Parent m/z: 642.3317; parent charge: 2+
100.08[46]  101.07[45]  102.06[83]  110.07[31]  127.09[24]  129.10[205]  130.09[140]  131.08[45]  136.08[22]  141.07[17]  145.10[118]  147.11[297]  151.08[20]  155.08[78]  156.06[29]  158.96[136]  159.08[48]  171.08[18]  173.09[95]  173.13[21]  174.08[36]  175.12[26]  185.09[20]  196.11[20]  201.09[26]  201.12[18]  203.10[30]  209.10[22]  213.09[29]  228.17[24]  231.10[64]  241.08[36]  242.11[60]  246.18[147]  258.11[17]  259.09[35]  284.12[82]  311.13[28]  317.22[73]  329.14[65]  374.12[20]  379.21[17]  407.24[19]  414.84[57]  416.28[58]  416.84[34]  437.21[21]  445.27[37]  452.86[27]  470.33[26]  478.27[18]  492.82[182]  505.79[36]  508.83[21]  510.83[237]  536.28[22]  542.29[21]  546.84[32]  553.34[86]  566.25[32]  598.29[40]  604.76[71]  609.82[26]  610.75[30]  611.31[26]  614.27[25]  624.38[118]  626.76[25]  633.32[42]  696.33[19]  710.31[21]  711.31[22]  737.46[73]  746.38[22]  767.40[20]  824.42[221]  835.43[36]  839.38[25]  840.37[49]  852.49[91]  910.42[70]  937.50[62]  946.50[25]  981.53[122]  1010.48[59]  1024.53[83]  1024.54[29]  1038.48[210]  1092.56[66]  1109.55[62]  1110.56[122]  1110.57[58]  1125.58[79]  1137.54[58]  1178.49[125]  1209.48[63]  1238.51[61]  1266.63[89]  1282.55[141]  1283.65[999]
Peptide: unassigned
Observed mass: 1282.649 Da

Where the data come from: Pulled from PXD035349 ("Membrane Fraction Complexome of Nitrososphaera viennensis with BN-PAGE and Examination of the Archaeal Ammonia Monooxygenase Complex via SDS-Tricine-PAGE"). The sample under study is from Nitrososphaera viennensis EN76. Experimental condition: strain: EN76; material: membrane fraction; medium: freshwater medium with ammonium chloride and pyruvate; setting: continuous bioreactor culture; extract: n-dodecyl-beta-D-maltoside solubilised membrane proteins, gel bands. Proteins were digested with trypsin. MS used: Q Exactive HF. These are deconvoluted peaks, so an ion of higher charge, the precursor included, can appear at its 1+ m/z.